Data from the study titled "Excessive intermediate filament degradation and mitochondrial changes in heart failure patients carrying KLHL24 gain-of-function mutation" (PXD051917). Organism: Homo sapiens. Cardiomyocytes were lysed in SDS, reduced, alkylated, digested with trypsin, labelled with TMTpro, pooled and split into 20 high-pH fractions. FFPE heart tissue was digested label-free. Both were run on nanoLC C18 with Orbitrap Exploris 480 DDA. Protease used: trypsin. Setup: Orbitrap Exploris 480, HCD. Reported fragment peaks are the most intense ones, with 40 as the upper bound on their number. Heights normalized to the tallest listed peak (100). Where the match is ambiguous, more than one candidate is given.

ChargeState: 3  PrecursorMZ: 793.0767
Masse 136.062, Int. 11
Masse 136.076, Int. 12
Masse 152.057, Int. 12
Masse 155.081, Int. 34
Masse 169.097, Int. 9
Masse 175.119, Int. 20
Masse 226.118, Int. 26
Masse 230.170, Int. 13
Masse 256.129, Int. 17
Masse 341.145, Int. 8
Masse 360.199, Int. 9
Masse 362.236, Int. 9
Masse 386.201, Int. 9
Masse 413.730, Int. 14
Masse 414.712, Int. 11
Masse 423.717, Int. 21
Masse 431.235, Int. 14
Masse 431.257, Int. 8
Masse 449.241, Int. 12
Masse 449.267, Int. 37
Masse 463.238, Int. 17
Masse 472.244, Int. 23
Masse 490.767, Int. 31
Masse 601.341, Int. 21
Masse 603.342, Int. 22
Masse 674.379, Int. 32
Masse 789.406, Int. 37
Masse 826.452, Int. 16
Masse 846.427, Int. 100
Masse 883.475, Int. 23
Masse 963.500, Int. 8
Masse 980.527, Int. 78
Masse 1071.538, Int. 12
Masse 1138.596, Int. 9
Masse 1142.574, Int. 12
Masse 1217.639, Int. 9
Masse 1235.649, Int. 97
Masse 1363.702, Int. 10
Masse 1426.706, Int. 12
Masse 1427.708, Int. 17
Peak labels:
155.081 PG internal
169.097 PA internal
175.119 y(1)
226.118 PQ internal
256.129 PGT internal
341.145 PGAD internal
360.199 y(3)
362.236 b(1)
413.730 y(8)(2+)
431.235 y(4)
431.257 b(2)-H2O
449.267 b(2)
490.767 y(10)(2+)
601.341 y(6)
603.342 b(4)
674.379 b(5)
789.406 b(6)
826.452 y(8)
846.427 b(7)
883.475 y(9)
963.500 y(10)-NH3
980.527 y(10)
1071.538 b(10)
1138.596 y(12)
1142.574 b(11)
1217.639 y(13)-H2O
1235.649 y(13)
1363.702 y(15)
Best candidate: (+304.21)-GSPGADGPAGAPGTPGPQGIAGQR
Certainty: 0.99
Other candidates: -
Explained intensity: 81%; Cleavages seen: 17 of 23; Protein's organism: Homo sapiens; Precursor neutral mass: 2376.208 Da